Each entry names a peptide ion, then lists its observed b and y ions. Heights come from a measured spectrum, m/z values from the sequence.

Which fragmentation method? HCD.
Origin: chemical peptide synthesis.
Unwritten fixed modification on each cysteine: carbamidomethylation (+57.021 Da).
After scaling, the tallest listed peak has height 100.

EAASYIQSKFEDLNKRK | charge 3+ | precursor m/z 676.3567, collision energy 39
147.113	35	y1
201.087	63	b2
272.124	10	b3
303.214	26	y2
431.309	15	y3
451.756	4	y7^2+
525.291	15	y8^2+
545.352	27	y4
589.338	13	y9^2+
632.854	33	y10^2+
658.436	79	y5
696.883	19	y11^2+
753.425	15	y12^2+
773.463	46	y6
834.957	12	y13^2+
878.473	13	y14^2+
902.505	54	y7
1049.574	100	y8
1177.669	29	y9
1264.701	57	y10
1392.759	24	y11

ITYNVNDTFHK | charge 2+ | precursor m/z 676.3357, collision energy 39
147.113	23	y1
215.139	42	b2
284.172	100	y2
431.240	33	y3
532.288	30	y4
647.315	25	y5
761.358	60	y6
860.426	35	y7
974.469	38	y8
1137.532	20	y9
1238.580	9	y10

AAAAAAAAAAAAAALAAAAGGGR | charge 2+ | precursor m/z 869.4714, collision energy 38
143.081	21	b2
175.119	59	y1
214.119	45	b3
285.156	60	b4
346.183	23	y4
356.193	77	b5
427.230	100	b6
488.258	15	y6
498.267	77	b7
559.295	24	y7
569.304	60	b8
640.341	44	b9
711.378	32	b10
743.416	15	y9
814.453	17	y10
885.490	49	y11
956.527	45	y12
1027.564	48	y13
1098.601	66	y14
1169.639	39	y15
1240.676	38	y16
1311.713	26	y17
1382.750	26	y18

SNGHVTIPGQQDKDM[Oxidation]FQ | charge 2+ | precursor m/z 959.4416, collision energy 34
147.076	42	y1
294.145	31	y2
396.163	100	b4
495.231	50	b5
596.279	56	b6
709.363	33	b7
739.355	10	b14^2+
1209.521	61	y10

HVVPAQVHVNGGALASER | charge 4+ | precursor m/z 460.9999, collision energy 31
175.119	26	y1
217.132	2	b4^2+
231.619	2	y4^2+
237.135	42	b2
288.161	1	y5^2+
304.162	7	y2
336.203	26	b3
391.194	55	y3
434.743	17	b8^2+
460.590	5	b14^3+
462.231	100	y4
484.269	7	b15^3+
484.277	7	b9^2+
541.299	9	b10^2+
569.809	16	b11^2+
575.315	20	y5
598.320	40	b12^2+
632.352	7	b6
633.839	34	b13^2+
646.352	7	y6
731.420	11	b7